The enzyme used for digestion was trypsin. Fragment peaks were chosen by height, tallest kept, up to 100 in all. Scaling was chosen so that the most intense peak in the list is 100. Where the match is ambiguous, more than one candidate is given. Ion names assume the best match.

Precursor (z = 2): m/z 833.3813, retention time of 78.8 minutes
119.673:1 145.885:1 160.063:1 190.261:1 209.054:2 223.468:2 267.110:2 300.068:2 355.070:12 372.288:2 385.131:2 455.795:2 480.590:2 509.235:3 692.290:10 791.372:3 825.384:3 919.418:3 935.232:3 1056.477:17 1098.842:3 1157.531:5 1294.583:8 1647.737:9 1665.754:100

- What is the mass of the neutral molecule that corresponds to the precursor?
  (m/z − 1.00728) × 2 = 1664.748 Da.

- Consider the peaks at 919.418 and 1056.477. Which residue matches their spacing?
  Gap: 137.059 | Match: histidine (H) | Residue mass: 137.059

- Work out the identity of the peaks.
  - y5, 692.290
- y7, 919.418
- y8, 1056.477
- y9, 1157.531
- y10, 1294.583
- b4, 509.235
- parent, 1665.754

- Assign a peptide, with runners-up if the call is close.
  {"IEEHTHQVGHC[Carbamidomethyl]YR": "almost certain"}

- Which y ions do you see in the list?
  y5, y7, y8, y9 and y10.

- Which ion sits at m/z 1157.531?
  The ion y9 gives the peak at m/z 1157.531; it corresponds to the last 9 residues (THQVGHCYR), charge 1+.

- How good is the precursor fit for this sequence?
  Since the calculated m/z is 833.3812, the error works out to +0.2 ppm.